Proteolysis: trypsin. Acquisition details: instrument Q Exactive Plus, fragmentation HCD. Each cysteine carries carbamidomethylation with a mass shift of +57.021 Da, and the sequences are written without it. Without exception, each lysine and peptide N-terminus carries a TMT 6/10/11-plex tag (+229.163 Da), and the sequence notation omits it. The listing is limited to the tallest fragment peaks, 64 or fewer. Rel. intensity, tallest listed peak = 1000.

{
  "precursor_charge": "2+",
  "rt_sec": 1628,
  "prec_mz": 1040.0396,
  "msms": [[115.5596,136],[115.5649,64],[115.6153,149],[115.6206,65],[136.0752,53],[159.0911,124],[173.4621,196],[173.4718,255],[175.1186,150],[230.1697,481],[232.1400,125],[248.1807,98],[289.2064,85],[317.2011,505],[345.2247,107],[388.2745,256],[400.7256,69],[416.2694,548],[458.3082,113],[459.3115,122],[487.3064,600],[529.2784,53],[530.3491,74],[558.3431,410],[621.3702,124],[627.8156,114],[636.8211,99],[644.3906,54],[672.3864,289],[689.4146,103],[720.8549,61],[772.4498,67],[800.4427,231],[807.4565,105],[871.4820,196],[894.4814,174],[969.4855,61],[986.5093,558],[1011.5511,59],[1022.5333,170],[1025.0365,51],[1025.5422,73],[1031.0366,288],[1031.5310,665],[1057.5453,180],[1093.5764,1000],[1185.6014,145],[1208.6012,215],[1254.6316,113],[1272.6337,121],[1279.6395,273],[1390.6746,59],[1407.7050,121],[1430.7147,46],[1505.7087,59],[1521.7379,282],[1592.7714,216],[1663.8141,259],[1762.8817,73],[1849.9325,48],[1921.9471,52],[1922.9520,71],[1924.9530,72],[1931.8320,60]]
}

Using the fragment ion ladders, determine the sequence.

The precursor at m/z 1040.0396, charge 2+, has a neutral mass of 2078.065 Da.

y series, C-terminal residue first, counted from water plus a proton (19.018):
y1 175.1186: +156.1008 = R
y2 232.1400: +57.0214 = G
y3 345.2247: +113.0847 = L/I
y4 458.3082: +113.0835 = L/I
y5 621.3702: +163.0620 = Y
y6 807.4565: +186.0863 = W
y7 894.4814: +87.0249 = S
y8 1022.5333: +128.0519 = Q
y9 1093.5764: +71.0431 = A
y10 1208.6012: +115.0248 = D
y11 1279.6395: +71.0383 = A
y12 1407.7050: +128.0655 = Q
y13 1521.7379: +114.0329 = N
y14 1592.7714: +71.0335 = A
y15 1663.8141: +71.0427 = A
y16 1762.8817: +99.0676 = V
Gap between the last y ion and the whole peptide (MH+): 316.19 = S with the terminal +229.16

b ions, from the N-terminus, starting at a proton (1.007):
b1 317.2011: +316.1938 = S with the terminal +229.16
b2 416.2694: +99.0683 = V
b3 487.3064: +71.0370 = A
b4 558.3431: +71.0367 = A
b5 672.3864: +114.0433 = N
b6 800.4427: +128.0563 = Q
b7 871.4820: +71.0393 = A
b8 986.5093: +115.0273 = D
b9 1057.5453: +71.0360 = A
b10 1185.6014: +128.0561 = Q
b11 1272.6337: +87.0323 = S

SVAANQADAQSWYLLGR matches; calculated mass 2078.075 Da. The ladders do not distinguish L from I.

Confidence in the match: high, 99%
Peak assignments:
mz,ion
136.08,Y immonium
159.09,W immonium
175.12,y1
230.17,cleaved tag
232.14,y2
289.21,a1
317.20,b1
345.22,y3
388.27,a2
416.27,b2
458.31,y4
459.31,a3
487.31,b3
530.35,a4
558.34,b4
621.37,y5
644.39,a5
672.39,b5
772.45,a6
800.44,b6
807.46,y6
871.48,b7
894.48,y7
969.49,b8-NH3
986.51,b8
1022.53,y8
1031.04,prec-H2O(2+)
1031.53,prec-NH3(2+)
1057.55,b9
1093.58,y9
1185.60,b10
1208.60,y10
1254.63,b11-H2O
1272.63,b11
1279.64,y11
1390.67,y12-NH3
1407.71,y12
1521.74,y13
1592.77,y14
1663.81,y15
1762.88,y16